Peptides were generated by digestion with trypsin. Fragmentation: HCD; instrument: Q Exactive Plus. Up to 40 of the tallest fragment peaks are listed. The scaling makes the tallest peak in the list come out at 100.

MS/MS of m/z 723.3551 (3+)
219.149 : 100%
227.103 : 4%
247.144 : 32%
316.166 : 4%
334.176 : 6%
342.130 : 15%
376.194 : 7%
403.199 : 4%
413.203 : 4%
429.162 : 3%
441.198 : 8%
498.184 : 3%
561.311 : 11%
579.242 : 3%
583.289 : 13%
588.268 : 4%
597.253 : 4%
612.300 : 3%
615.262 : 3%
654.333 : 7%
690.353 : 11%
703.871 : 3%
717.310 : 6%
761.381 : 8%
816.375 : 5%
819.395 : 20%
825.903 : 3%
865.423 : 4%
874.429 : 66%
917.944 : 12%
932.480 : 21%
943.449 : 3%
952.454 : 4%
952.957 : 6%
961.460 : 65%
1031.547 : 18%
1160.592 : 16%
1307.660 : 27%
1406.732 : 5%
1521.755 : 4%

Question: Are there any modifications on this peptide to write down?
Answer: No modifications to list.

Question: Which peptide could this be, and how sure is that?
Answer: FVSSPEDVFEVIEEGKSNR
Estimated confidence: secure

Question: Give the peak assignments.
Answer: y(3) 376.194, y(5) 561.311, y(6) 690.353, y(7) 819.395, y(8) 932.480, y(9) 1031.547, y(10) 1160.592, y(11) 1307.660, y(11)(2+) 654.333, y(12) 1406.732, y(12)(2+) 703.871, y(13) 1521.755, y(13)(2+) 761.381, y(14)(2+) 825.903, y(15)(2+) 874.429, y(16)(2+) 917.944, y(16)(3+) 612.300, y(17)(2+) 961.460, b(2) 247.144, b(3) 334.176, y(15)-18(2+) 865.423, y(17)-18(2+) 952.454, y(17)-17(2+) 952.957, b(3)-18 316.166, b(4)-18 403.199, a(2) 219.149, internal PE 227.103, internal PED 342.130, internal SPED 429.162, internal PEDV 441.198, internal PEDVF 588.268, internal PEDVFE 717.310